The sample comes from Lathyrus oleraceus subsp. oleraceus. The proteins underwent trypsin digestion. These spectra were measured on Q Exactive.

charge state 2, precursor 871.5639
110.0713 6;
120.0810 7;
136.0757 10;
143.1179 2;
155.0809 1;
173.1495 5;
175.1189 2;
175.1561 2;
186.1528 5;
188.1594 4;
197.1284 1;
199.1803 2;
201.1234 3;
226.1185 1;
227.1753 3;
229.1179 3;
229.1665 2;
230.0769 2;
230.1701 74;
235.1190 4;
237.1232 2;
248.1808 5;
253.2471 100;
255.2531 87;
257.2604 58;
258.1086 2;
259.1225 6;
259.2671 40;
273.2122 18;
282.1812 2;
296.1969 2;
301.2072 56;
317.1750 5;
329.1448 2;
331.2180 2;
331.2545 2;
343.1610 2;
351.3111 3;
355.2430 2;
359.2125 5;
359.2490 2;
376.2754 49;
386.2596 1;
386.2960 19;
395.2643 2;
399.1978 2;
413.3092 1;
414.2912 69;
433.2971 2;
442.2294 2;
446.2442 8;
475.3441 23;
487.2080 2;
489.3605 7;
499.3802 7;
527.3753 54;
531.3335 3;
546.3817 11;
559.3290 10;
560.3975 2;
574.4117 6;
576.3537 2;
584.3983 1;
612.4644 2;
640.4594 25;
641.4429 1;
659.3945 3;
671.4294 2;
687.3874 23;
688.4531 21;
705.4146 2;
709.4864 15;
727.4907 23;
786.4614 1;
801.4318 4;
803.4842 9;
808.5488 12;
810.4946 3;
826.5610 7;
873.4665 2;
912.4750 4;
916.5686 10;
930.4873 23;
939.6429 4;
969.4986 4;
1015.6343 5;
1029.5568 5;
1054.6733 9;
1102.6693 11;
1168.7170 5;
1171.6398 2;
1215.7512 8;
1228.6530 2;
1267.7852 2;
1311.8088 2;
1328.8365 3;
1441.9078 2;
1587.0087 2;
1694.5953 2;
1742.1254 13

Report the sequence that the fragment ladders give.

The precursor's neutral mass is 1741.113 Da, given m/z 871.5639 and charge 2+.

y ions, from the C-terminus, starting at water plus a proton (19.018):
y1 376.2754: +357.2576 = K(+229.16)
y2 475.3441: +99.0687 = V
y3 574.4117: +99.0676 = V
y4 688.4531: +114.0414 = N
y5 803.4842: +115.0311 = D
y6 916.5686: +113.0844 = L/I
y7 1015.6343: +99.0657 = V
y8 1102.6693: +87.0350 = S
y9 1215.7512: +113.0819 = L/I
y10 1328.8365: +113.0853 = L/I
y11 1441.9078: +113.0713 = L/I
Delta (MH+ - last y): 300.21 = A with the terminal +229.16

b series, N-terminal residue first, counted from a proton (1.007):
b1 301.2072: +300.1999 = A with the terminal +229.16
b2 414.2912: +113.0840 = L/I
b3 527.3753: +113.0841 = L/I
b4 640.4594: +113.0841 = L/I
b5 727.4907: +87.0313 = S
b6 826.5610: +99.0703 = V
b7 939.6429: +113.0819 = L/I
b8 1054.6733: +115.0304 = D
b9 1168.7170: +114.0437 = N
b10 1267.7852: +99.0682 = V
Mass difference, last b ion to MH+ minus H2O: 456.32 = a mass that would fit K(+229.16) + V

The peptide in the match is [TMT6plex]-AIIISVIDNVVK[TMT6plex], at 1741.112 Da by calculation. These steps cannot tell L from I.

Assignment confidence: 99%
Marked peaks: int(II-CO) 199.1803; int(IS) 201.1234; int(II) 227.1753; int(ID) 229.1179; int(DN) 230.0769; intact tag 230.1701; a_1 273.2122; b_1 301.2072; int(DNV) 329.1448; int(IDN) 343.1610; y_1-NH3 359.2490; y_1 376.2754; a_2 386.2960; b_2 414.2912; int(VIDN) 442.2294; y_2 475.3441; a_3 499.3802; b_3 527.3753; y_3 574.4117; a_4 612.4644; b_4 640.4594; y_4-NH3 671.4294; y_4 688.4531; b_5-H2O 709.4864; b_5 727.4907; y_5-NH3 786.4614; y_5 803.4842; b_6-H2O 808.5488; b_6 826.5610; y_6 916.5686; b_7 939.6429; y_7 1015.6343; b_8 1054.6733; y_8 1102.6693; b_9 1168.7170; y_9 1215.7512; b_10 1267.7852; y_10-NH3 1311.8088; y_10 1328.8365; y_11 1441.9078; parent 1742.1254